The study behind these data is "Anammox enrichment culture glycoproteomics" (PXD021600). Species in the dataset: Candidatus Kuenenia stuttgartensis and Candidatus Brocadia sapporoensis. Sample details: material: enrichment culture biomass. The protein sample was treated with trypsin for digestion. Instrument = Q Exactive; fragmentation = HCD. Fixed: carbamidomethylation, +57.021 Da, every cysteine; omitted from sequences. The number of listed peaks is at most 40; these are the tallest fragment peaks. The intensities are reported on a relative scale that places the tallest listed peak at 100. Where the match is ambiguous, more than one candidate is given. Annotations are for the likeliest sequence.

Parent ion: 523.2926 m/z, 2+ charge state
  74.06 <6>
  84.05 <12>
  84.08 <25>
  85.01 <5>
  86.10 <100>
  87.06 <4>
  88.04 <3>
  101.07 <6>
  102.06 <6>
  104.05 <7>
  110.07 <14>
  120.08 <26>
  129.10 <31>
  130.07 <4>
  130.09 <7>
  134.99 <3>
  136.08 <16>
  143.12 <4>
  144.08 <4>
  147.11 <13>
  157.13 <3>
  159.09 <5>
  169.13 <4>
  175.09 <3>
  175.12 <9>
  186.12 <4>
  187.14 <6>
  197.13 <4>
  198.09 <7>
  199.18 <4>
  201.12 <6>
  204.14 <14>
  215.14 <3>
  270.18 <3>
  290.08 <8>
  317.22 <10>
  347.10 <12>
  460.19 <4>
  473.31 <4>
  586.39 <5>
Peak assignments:
  147.11 y1 +K
  204.14 y2 +G
  317.22 y3 +I
  473.31 y5 +GV
  586.39 y6 +L
  290.08 b3 +[+27.9949]-GGM[+15.9949]
  347.10 b4 +G
  460.19 b5 +L
  129.10 y1-H2O
  130.09 y1-NH3
  186.12 y2-H2O
  270.18 int. LGV
  84.08 immonium K-NH3
  86.10 immonium L/I
  104.05 immonium M
Possible identities:
  [+27.9949]-GGM[+15.9949]GLLGVIGK | 90%
Formula: C45H80N12O14S | Explained intensity: 60% | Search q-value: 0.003 | Neutral mass: 1044.571 Da